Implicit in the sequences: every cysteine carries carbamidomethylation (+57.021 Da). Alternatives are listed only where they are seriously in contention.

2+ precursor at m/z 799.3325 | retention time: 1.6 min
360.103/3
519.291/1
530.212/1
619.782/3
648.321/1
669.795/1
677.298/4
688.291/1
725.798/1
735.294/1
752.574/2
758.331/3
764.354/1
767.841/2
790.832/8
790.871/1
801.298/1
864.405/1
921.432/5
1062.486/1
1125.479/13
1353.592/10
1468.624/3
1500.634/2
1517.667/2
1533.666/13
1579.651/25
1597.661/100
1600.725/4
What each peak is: {"b3": 360.103, "y4": 519.291, "b5": 530.212, "y11++": 619.782, "y5": 648.321, "y12++": 677.298, "y13-H2O++": 725.798, "p-NH3++": 790.832, "y7": 864.405, "y8": 921.432, "y10": 1125.479, "y12": 1353.592, "y13": 1468.624, "p": 1597.661}
Match: EDDLGM[Oxidation]GTDEESKR
ID confidence: 0.99
Explained intensity: 72% | Bonds covered: 9 of 13 | Order taken from the database: T8-D9, E11-R14

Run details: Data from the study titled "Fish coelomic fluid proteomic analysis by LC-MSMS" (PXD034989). The digest was prepared with trypsin. Tandem mass spectra were obtained on timsTOF Pro.